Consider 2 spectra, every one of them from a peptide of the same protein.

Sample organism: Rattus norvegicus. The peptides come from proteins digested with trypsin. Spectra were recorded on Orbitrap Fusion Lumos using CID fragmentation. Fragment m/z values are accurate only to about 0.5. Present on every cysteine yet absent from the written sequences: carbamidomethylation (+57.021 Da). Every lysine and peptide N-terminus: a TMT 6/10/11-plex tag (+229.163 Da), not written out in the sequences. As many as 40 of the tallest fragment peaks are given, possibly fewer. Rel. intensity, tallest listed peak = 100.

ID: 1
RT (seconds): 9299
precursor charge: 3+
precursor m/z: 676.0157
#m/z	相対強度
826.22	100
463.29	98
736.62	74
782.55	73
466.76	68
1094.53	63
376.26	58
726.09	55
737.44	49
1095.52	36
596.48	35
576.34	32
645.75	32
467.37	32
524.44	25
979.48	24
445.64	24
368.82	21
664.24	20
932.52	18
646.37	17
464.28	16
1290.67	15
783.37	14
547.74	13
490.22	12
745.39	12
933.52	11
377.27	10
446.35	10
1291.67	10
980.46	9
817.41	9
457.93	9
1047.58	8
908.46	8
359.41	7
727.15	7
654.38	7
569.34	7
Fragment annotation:
376.26  y1
463.29  y2
576.34  y3
736.62  y4
368.82  y4++
932.52  y6
466.76  y6++
1047.58  y7
524.44  y7++
490.22  b2
745.39  b5
908.46  b6
979.48  b7
1094.53  b8
547.74  b8++
596.48  b9++
1290.67  b10
645.75  b10++
726.09  b11++
782.55  b12++
826.22  b13++
446.35  y2-NH3
377.27  y1 13C
464.28  y2 13C
933.52  y6 13C
980.46  b7 13C
1095.52  b8 13C
1291.67  b10 13C
Match: EMGPTYADPVCLSK
Estimated probability: 99%

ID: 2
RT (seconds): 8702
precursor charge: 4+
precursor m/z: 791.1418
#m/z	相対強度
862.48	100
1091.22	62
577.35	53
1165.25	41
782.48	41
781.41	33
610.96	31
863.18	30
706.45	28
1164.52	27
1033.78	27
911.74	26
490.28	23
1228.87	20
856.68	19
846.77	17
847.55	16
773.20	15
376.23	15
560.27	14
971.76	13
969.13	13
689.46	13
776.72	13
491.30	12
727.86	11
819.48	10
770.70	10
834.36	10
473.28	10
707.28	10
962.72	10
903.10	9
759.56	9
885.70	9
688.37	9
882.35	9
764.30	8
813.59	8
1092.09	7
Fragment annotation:
376.23  y1
490.28  y2
577.35  y3
706.45  y4
834.36  y5
971.76  y12++
885.70  y19+++
781.41  b5
610.96  b9++
911.74  b12++
969.13  b13++
1033.78  b14++
1091.22  b15++
1164.52  b16++
1228.87  b17++
473.28  y2-NH3
560.27  y3-NH3
688.37  y4-H2O
707.28  y4 13C
Match: MFTTAPENVDKEDEDFQESNK
Estimated probability: 99%

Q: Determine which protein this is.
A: Ceruloplasmin (Cp, P13635).

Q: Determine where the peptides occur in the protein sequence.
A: EMGPTYADPVCLSK (518-531), MFTTAPENVDKEDEDFQESNK (593-613).

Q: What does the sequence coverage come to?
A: 3% coverage, from 35 of 1059 residues.